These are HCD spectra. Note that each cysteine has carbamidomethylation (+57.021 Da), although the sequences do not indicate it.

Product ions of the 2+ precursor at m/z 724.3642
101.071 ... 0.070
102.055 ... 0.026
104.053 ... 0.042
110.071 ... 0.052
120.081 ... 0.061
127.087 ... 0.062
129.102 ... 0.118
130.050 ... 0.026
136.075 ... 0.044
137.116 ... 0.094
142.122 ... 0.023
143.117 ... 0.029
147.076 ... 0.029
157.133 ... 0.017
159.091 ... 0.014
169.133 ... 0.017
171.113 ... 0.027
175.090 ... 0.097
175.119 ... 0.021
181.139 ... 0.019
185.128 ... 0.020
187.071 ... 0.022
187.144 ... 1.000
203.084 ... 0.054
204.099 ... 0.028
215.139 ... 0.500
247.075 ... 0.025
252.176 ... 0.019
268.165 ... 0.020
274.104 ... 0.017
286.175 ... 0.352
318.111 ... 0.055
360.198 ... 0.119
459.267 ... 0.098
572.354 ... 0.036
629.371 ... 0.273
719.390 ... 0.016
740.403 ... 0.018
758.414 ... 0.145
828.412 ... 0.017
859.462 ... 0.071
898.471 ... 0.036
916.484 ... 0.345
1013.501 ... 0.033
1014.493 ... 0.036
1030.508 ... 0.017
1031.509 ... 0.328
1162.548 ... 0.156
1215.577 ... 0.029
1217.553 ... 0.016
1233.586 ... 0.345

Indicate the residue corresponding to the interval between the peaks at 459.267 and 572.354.
The peaks are 113.087 apart, matching leucine or isoleucine (L/I) with residue mass 113.084.

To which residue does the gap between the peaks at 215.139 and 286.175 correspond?
The spacing comes out at 71.036. That corresponds to alanine (A), residue mass 71.037.

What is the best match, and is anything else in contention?
TIAMDGTEGLVRGQ (99%)

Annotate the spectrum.
| m/z | ion |
|---|---|
| 101.071 | immonium Q |
| 102.055 | immonium E |
| 104.053 | immonium M |
| 130.050 | y1-NH3+ |
| 143.117 | internal GL-CO |
| 147.076 | y1+ |
| 157.133 | internal IA-CO |
| 171.113 | internal GL |
| 175.090 | internal AM-CO |
| 185.128 | internal IA |
| 187.071 | y2-NH3+ |
| 187.144 | a2+ |
| 203.084 | internal AM |
| 204.099 | y2+ |
| 215.139 | b2+ |
| 247.075 | internal MD |
| 268.165 | b3-H2O+ |
| 274.104 | internal DGT |
| 286.175 | b3+ |
| 318.111 | internal AMD |
| 360.198 | y3+ |
| 459.267 | y4+ |
| 572.354 | y5+ |
| 629.371 | y6+ |
| 740.403 | y7-H2O+ |
| 758.414 | y7+ |
| 859.462 | y8+ |
| 898.471 | y9-H2O+ |
| 916.484 | y9+ |
| 1013.501 | y10-H2O+ |
| 1014.493 | y10-NH3+ |
| 1031.509 | y10+ |
| 1162.548 | y11+ |
| 1215.577 | y12-H2O+ |
| 1233.586 | y12+ |

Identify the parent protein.
ATP synthase F(1) complex subunit beta, mitochondrial (ATP5F1B, P06576), residues 110 to 123.